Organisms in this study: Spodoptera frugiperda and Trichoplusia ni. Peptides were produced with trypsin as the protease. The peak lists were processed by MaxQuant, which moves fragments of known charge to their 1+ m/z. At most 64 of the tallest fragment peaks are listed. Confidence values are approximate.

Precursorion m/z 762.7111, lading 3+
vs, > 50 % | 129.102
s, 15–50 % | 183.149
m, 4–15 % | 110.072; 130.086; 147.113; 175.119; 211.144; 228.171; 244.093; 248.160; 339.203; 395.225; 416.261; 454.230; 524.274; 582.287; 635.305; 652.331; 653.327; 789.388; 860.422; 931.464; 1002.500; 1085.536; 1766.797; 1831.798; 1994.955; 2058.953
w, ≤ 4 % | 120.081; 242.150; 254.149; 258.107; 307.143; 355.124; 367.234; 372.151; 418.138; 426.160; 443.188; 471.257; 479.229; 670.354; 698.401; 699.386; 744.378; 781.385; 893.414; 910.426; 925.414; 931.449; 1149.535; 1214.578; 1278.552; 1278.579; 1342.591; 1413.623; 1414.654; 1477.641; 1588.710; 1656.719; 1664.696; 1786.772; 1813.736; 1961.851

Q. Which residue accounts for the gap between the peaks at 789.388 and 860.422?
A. That is a gap of 71.034, so it matches alanine (A) (residue mass 71.037).

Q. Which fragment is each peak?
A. 147.113 y1 +K, 248.160 y2 +T, 395.225 y3 +F, 524.274 y4 +E, 652.331 y5 +Q, 789.388 y6 +H, 860.422 y7 +A, 931.464 y8 +A, 1002.500 y9 +A, 1149.535 y10 +M(ox), 1278.579 y11 +E, 2058.953 y18, 228.171 b2 +VK, 129.102 y1-H2O, 130.086 y1-NH3, 635.305 y5-NH3, 1085.536 y10-CH4SO, 1214.578 y11-CH4SO, 1588.710 y14-NH3, 1831.798 y16-NH3, 1994.955 y18-CH4SO, 211.144 b2-NH3, 339.203 int PLQ, 372.151 int QDQ, 443.188 int QDQA, 454.230 int PLQD, 582.287 int PLQDQ, 653.327 int PLQDQA, 110.072 H immonium, 120.081 F immonium

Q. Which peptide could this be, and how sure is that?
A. VKPLQDQAQEM(ox)AAAHQEFTK
Reliability: near certain

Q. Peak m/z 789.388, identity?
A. m/z 789.388 corresponds to y6, i.e. the last 6 residues (HQEFTK), charge 1+.

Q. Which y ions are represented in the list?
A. y1, y2, y3, y4, y5, y6, y7, y8, y9, y10, y11 and y18.

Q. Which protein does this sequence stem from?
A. SFRICE_005170 (LOC118272931, A0A2H1VSL0, Spodoptera frugiperda), residues 200 to 219.